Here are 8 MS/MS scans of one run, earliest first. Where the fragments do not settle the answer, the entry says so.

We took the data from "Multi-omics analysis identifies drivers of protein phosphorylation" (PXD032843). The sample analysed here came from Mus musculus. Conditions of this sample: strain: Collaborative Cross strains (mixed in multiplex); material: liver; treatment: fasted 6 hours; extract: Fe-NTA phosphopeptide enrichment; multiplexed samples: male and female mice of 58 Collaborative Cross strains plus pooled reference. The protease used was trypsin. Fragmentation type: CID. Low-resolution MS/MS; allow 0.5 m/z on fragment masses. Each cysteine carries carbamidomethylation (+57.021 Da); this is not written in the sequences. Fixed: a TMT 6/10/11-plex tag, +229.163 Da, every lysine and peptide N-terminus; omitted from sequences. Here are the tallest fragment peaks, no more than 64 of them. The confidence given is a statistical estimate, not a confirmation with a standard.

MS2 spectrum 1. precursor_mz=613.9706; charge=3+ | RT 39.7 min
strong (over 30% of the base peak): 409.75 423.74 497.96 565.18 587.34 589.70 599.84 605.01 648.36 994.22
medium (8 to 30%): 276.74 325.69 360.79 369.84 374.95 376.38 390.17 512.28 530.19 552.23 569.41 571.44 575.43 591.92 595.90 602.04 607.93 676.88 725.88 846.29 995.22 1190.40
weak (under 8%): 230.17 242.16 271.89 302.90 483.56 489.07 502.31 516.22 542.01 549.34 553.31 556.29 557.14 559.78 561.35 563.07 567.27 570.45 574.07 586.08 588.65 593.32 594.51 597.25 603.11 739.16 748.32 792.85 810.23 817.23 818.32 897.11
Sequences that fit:
1. PRS(+79.97)PVPSAFSDQSR	almost certain, 99%
Modified residues: phosphorylation on S3; Share of listed intensity explained: 42%; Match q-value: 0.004; Taxon: Mus musculus
Interpreted peaks: 423.74 b5(2+), 994.22 y9, 497.96 y9(2+), 995.22 y9+i, 552.23 b3-H3PO4, 595.90 y11(2+), 325.69 b3(2+), 725.88 b11(2+), 676.88 b11-H3PO4(2+), 591.92 y5, 276.74 b3-H3PO4(2+), 390.17 y3, 846.29 b5, 1190.40 y11, 374.95 b5-H3PO4(2+), 607.93 precursor-H2O(3+), 810.23 y7, 739.16 y6, 574.07 y5-H2O, 553.31 b3-H3PO4+i, 897.11 y8, 242.16 b2(2+), 502.31 b8-H3PO4(2+)

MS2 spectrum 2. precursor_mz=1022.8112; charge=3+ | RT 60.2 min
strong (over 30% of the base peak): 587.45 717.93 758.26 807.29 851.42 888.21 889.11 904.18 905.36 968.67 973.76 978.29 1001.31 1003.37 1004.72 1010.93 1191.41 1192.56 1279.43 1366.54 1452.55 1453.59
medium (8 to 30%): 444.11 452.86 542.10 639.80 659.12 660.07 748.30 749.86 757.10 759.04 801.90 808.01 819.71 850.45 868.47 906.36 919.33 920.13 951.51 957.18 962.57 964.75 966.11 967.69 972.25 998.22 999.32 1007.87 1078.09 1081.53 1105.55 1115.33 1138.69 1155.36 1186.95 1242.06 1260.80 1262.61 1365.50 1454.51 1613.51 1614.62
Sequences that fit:
1. SQSSEGVSSLSSSPSNSLETQSQSLS(+79.97)R at M+1	about even, 55%
2. SQSSEGVSSLSSSPSNSLETQSQS(+79.97)LSR at M+1	less likely, 30%
Interpreted peaks, assuming the first: 807.29 y14(2+), 888.21 y8-H3PO4, 904.18 b7, 717.93 b13-H2O(2+), 1452.55 b13, 1191.41 b10, 905.36 b7+i, 889.11 y8-H3PO4+i, 757.10 y6, 1262.61 b23(2+), 1614.62 y14+i, 749.86 y13-H2O(2+), 542.10 y4, 919.33 b17(2+), 444.11 y4-H3PO4, 801.90 y15-H3PO4(2+), 1613.51 y14, 1115.33 y9, 1155.36 b21(2+), 748.30 b5, 1365.50 b12, 1081.53 y20(2+), 659.12 y6-H3PO4

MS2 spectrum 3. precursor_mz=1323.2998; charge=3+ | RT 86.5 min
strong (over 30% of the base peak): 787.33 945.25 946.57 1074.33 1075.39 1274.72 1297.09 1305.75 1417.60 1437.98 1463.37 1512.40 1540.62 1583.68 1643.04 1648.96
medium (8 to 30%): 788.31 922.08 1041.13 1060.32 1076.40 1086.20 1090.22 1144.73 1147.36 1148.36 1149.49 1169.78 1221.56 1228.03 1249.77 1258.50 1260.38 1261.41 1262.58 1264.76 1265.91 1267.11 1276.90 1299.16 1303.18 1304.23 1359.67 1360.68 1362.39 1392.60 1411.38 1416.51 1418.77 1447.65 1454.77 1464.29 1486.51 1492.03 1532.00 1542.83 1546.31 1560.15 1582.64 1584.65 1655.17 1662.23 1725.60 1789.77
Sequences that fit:
1. REESPMDVDQPS(+79.97)PSAQDTQ(+0.98)SIVISDGTPQGEK	less likely, 35%
2. REESPMDVDQPS(+79.97)PSAQ(+0.98)DTQSIVISDGTPQGEK	less likely, 15%
3. REESPMDVDQ(+0.98)PS(+79.97)PSAQDTQSIVISDGTPQGEK	less likely, 15%
4. REESPMDVDQPS(+79.97)PSAQDTQSIVISDGTPQGEK at M+1	less likely, 10%
Interpreted peaks, assuming the first: 1540.62 b26(2+), 1512.40 b25(2+), 1074.33 b7, 945.25 y7, 1463.37 b25-H3PO4(2+), 1305.75 b22-H3PO4(2+), 787.33 y5, 1147.36 y9, 1416.51 b10, 1144.73 y20(2+), 1228.03 y21(2+), 1148.36 y9+i, 1260.38 y10 or a9, 1276.90 y22(2+), 1789.77 y15, 788.31 y5+i, 1655.17 b29-H3PO4(2+), 1359.67 y11, 1060.32 y8, 1492.03 b26-H3PO4(2+), 1454.77 b24(2+), 1447.65 y25(2+)

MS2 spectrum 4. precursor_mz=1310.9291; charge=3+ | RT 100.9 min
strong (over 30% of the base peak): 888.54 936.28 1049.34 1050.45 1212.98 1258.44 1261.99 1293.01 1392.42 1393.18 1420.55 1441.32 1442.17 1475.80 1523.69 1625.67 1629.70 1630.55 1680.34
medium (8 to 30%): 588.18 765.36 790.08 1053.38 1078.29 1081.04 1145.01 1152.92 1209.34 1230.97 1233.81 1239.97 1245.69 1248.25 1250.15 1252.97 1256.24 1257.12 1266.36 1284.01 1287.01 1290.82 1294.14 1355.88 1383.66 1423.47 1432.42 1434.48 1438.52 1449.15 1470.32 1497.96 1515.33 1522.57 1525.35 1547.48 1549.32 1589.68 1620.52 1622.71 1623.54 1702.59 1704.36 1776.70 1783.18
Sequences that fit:
1. HQVVQDLPPANTFVGTGDTTSTGSEQYS(+79.97)DYSYR at M+1	less likely, 35%
2. HQVVQDLPPANTFVGTGDTTSTGS(+79.97)EQYSDYSYR at M+1	less likely, 15%
3. HQVVQDLPPANTFVGTGDTTSTGSEQYSDYS(+79.97)YR at M+1	less likely, 10%
4. HQVVQDLPPANTFVGTGDTTS(+79.97)TGSEQYSDYSYR at M+1	less likely, 10%
Interpreted peaks, assuming the first: 1049.34 y18(2+), 1441.32 y26(2+), 1625.67 y14-H3PO4, 936.28 b6, 1392.42 y25(2+) or y26-H3PO4(2+), 888.54 b14(2+), 1383.66 y25-H2O(2+), 1497.96 y27(2+), 1622.71 y13 or b29-H3PO4(2+), 1434.48 y11, 588.18 y4, 1078.29 y19(2+) or y20-H3PO4(2+), 1704.36 b30-H3PO4(2+), 1053.38 b18(2+), 765.36 b12(2+)

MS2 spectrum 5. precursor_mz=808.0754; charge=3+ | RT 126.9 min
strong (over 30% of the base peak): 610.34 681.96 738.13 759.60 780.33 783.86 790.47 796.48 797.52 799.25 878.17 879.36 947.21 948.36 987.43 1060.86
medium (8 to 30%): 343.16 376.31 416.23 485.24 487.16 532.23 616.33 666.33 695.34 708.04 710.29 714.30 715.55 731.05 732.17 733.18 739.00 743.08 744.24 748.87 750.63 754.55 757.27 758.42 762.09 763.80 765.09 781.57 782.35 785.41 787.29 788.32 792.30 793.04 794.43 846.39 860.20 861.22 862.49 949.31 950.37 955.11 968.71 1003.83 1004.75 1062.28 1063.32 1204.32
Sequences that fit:
1. T(+79.97)ASPVIALQN(+0.98)GLSEDEALQR	more likely than not, 75%
2. T(+79.97)ASPVIALQ(+0.98)NGLSEDEALQR	less likely, 5%
Taxon: Mus musculus
Interpreted peaks, assuming the first: 681.96 b11(2+), 780.33 b6-H3PO4, 879.36 y16(2+), 878.17 b6, 947.21 y8, 1060.86 b18(2+), 738.13 b12(2+), 846.39 b14(2+), 731.05 y6, 487.16 y4, 1003.83 b17(2+), 765.09 b5, 1062.28 b8, 860.20 y7, 1063.32 b8+i, 416.23 y3, 732.17 y6+i, 955.11 b17-H3PO4(2+)

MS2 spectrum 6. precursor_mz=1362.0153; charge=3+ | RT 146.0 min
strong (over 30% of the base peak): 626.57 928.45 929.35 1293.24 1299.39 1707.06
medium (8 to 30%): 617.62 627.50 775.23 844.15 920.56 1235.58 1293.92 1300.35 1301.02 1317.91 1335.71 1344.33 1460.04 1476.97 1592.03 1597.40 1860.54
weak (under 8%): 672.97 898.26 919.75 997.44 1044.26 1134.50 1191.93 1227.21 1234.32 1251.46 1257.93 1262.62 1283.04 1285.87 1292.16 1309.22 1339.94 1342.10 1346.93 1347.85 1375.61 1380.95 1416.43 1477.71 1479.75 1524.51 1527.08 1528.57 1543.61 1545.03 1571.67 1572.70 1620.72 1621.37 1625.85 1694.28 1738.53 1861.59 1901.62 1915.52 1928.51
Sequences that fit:
1. GLLSQN(+0.98)GSFGPS(+79.97)PVSGGECSPPLPAEPPGRPLSATLSR	less likely, 30%
2. GLLSQNGSFGPSPVSGGECS(+79.97)PPLPAEPPGRPLSATLSR at M+1	less likely, 20%
3. GLLSQNGSFGPS(+79.97)PVSGGECSPPLPAEPPGRPLSATLSR at M+1	less likely, 15%
4. GLLSQNGSFGPSPVS(+79.97)GGECSPPLPAEPPGRPLSATLSR at M+1	less likely, 5%
Interpreted peaks, assuming the first: 626.57 y12(2+), 928.45 y18(2+), 775.23 y15(2+), 1134.50 b9, 1380.95 y13, 1571.67 b30-H3PO4(2+)

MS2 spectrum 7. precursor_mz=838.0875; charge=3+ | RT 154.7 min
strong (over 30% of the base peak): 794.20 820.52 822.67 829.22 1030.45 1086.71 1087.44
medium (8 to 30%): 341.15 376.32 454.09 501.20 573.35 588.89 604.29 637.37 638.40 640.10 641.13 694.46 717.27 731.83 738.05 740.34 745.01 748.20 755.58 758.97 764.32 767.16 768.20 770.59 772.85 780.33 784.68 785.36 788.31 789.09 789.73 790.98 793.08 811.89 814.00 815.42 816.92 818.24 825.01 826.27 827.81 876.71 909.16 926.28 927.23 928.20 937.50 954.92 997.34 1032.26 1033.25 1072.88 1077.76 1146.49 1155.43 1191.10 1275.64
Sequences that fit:
1. EAAPAS(+79.97)PVLELQAGTQWLHAN	almost certain, 99%
Modified residues: phosphorylation on S6; Share of listed intensity explained: 39%; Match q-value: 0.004; Taxon: Mus musculus
Interpreted peaks: 794.20 b13(2+), 1030.45 b17(2+), 1086.71 b18(2+), 822.67 b14(2+), 501.20 b3, 640.10 y5, 926.28 y8, 341.15 y3, 745.01 b13-H3PO4(2+), 997.34 y9, 588.89 b10-H3PO4(2+), 1032.26 b8, 818.24 b6-H2O, 694.46 b11(2+), 1077.76 y20(2+) or b18-H2O(2+), 768.20 y6, 454.09 y4

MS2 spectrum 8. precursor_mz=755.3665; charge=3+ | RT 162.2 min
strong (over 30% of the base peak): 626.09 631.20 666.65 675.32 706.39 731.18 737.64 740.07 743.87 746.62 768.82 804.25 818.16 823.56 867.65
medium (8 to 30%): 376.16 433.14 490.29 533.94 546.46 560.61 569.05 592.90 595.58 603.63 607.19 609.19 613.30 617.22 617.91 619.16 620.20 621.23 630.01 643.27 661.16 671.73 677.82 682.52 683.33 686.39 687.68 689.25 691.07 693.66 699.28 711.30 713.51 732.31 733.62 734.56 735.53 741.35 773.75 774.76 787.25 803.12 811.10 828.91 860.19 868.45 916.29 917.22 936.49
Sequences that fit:
1. AACSPPS(+79.97)PSALIQELEER	more likely than not, 70%
2. AACS(+79.97)PPSPSALIQELEER	less likely, 20%
3. AACSPPSPS(+79.97)ALIQELEER	less likely, 5%
Taxon: Mus musculus
Interpreted peaks, assuming the first: 867.65 b15-H3PO4(2+), 675.32 y5, 823.56 y14(2+), 731.18 b12(2+), 619.16 b4, 916.29 y7, 803.12 y6, 620.20 b4+i, 433.14 y3, 682.52 b12-H3PO4(2+)